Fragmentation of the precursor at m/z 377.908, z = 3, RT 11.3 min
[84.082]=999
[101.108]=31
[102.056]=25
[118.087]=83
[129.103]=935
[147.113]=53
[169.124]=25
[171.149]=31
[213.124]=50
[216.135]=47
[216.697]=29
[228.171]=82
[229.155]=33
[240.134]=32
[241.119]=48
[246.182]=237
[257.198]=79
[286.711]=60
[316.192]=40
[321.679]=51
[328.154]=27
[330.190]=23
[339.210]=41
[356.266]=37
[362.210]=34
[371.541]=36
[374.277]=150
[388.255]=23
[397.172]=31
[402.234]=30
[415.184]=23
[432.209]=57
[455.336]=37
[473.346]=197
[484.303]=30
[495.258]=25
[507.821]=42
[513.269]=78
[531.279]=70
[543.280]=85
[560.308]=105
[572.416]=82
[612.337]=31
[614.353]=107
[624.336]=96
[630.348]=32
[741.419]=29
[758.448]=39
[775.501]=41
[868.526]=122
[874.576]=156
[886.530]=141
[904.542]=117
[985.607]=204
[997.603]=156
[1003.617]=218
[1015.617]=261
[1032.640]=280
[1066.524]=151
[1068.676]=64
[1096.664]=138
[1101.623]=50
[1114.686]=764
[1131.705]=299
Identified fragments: {"y1 +V": 118.087, "y2 +K": 246.182, "y3 +K": 374.277, "y4 +V": 473.346, "y5 +V": 572.416, "y5^2+": 286.711, "y8 +SSK": 874.576, "y9 +E": 1003.617, "b4": 432.209, "b5 +K": 560.308, "b6^2+ +V": 330.190, "b7 +V": 758.448, "b9^2+ +KK": 507.821, "y2-H2O": 228.171, "y2-NH3": 229.155, "y3-H2O": 356.266, "y4-H2O": 455.336, "y9-H2O": 985.607, "b2-H2O": 240.134, "b2-NH3": 241.119, "b3-NH3": 328.154, "b4-NH3": 415.184, "b5-NH3": 543.280, "b6-NH3^2+": 321.679, "b7-NH3": 741.419, "b8-H2O": 868.526, "b9-NH3": 997.603, "a1": 101.108, "SSKV internal": 402.234, "immonium K-NH3": 84.082, "immonium E": 102.056}
Best hit: KESSKVVKKV, confident, 99%
Modifications: none
Elemental formula: C50H94N14O15
Calculated mass: 1130.7023 Da
Bond coverage: 8 of 9
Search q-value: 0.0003
Protein match: Pre-rRNA-processing protein TSR1 homolog (TSR1, Q2NL82)
Protein positions: 384-393
Species: Homo sapiens
Precursor neutral mass: 1130.702 Da

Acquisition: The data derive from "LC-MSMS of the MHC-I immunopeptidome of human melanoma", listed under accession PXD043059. This sample is of Homo sapiens origin. The sample: extract: MHC class I immunoprecipitated peptides. The samples were not digested with a protease. Acquired on orbitrap.